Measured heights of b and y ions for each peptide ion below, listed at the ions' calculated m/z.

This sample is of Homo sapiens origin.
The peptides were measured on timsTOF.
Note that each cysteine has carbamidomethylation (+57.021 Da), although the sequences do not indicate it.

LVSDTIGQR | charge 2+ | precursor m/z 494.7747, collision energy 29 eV
303.178 107 y2
360.199 152 y3
473.283 177 y4
574.331 426 y5
689.358 65 y6
776.390 999 y7
875.458 101 y8

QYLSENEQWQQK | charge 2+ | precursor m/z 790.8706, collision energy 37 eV
403.230 956 y3
405.213 612 b3
492.245 827 b4
589.309 494 y4
717.368 473 y5
846.410 440 y6
960.453 526 y7
1089.496 999 y8
1176.528 601 y9
1178.511 516 b9
1289.612 494 y10

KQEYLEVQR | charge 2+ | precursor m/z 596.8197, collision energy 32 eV
257.161 399 b2
303.178 265 y2
402.246 261 y3
531.289 218 y4
549.267 412 b4
644.373 372 y5
662.351 121 b5
791.393 168 b6
807.436 419 y6
890.462 205 b7
936.479 999 y7
1064.537 704 y8

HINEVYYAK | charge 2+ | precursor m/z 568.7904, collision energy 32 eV
251.150 999 b2
381.213 736 y3
494.236 563 b4
544.277 721 y4
593.304 503 b5
643.345 556 y5
756.367 503 b6
772.388 406 y6
886.430 751 y7
919.431 443 b7
999.515 278 y8

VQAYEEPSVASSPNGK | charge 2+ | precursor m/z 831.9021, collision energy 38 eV
228.134 651 b2
415.230 999 y4
462.235 403 b4
502.262 458 y5
591.277 980 b5
660.331 641 y7
720.320 806 b6
943.484 798 y10
1003.473 367 b9
1072.527 632 y11
1201.570 742 y12
1364.633 724 y13
1435.670 293 y14

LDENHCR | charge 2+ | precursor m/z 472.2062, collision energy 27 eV
229.118 159 b2
472.204 249 b4
472.209 720 y3
586.251 71 y4
715.294 134 y5
830.321 999 y6

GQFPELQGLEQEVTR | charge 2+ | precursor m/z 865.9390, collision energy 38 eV
276.167 989 y2
333.156 299 b3
375.235 752 y3
504.278 649 y4
632.336 669 y5
672.335 566 b6
761.379 855 y6
800.394 556 b7
857.415 989 b8
874.463 999 y7
931.484 927 y8
1172.627 587 y10
1227.600 381 b11
1301.670 711 y11
1398.722 463 y12

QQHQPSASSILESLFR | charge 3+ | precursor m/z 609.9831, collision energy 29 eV
322.187 226 y2
394.183 526 b3
435.271 384 y3
439.261 699 y7(2+)
476.218 556 b9(2+)
522.242 389 b4
522.303 409 y4
532.760 561 b10(2+)
589.302 389 b11(2+)
651.346 999 y5
764.430 969 y6
777.364 246 b7
864.396 379 b8
877.514 369 y7
951.428 369 b9
964.546 256 y8
1051.578 241 y9
1064.512 394 b10
1177.596 295 b11